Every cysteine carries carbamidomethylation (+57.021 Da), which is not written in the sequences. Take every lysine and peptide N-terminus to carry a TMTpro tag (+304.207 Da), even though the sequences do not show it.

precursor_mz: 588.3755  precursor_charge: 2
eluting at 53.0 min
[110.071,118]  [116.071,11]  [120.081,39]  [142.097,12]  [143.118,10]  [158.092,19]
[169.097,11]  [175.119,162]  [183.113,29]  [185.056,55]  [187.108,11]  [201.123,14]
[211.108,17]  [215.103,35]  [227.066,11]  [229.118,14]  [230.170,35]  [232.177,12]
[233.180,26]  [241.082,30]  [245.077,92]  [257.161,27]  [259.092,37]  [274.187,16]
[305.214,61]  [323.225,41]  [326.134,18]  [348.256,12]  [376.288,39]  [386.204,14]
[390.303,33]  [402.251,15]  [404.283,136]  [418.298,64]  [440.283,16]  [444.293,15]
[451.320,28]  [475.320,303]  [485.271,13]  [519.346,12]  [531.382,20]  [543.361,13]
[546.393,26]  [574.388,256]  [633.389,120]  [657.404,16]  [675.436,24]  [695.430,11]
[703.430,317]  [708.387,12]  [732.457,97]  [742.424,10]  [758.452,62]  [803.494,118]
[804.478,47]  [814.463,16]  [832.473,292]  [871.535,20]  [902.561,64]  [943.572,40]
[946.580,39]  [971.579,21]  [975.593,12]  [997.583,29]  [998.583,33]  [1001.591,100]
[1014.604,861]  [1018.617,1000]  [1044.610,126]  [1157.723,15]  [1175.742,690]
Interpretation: LTNVAVVR
Probability correct: 0.90
Competing matches: n/a
Modifications: only the fixed ones; Molecular formula: C46[13C]7H95N13[15N]2O14; Precursor error: +0.5 ppm; Intensity explained: 26%; Backbone bonds with an ion: 7 of 7; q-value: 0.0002; Protein: Ribosome maturation protein SBDS (Sbds, Q5RK30); Protein's organism: Rattus norvegicus; Measured neutral mass: 1174.736 Da; Order not shown by the fragments: none
Peaks accounted for:
1175.742 → prec
175.119 → y1
633.389 → b3
803.494 → b5
732.457 → b4
418.298 → b1
902.561 → b6
758.452 → y7
305.214 → intact tag
390.303 → a1
257.161 → y2-NH3
158.092 → y1-NH3
274.187 → y2
657.404 → y6
444.293 → y4
543.361 → y5
519.346 → b2

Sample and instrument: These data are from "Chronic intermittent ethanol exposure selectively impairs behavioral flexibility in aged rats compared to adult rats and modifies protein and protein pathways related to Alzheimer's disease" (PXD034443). Sample: Rattus norvegicus. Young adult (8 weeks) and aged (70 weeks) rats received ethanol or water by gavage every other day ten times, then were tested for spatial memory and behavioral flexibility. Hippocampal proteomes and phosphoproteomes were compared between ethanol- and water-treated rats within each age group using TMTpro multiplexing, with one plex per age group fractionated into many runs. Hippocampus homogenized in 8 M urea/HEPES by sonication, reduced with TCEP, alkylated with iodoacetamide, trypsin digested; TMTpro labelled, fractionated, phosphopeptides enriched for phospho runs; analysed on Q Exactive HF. Conditions of this sample: material: hippocampus; time: aged (70 weeks old at start); tmt mix: ethanol gavage and water gavage rats; fraction: 11. Enzyme: trypsin. The experiment used Q Exactive HF as its mass spectrometer.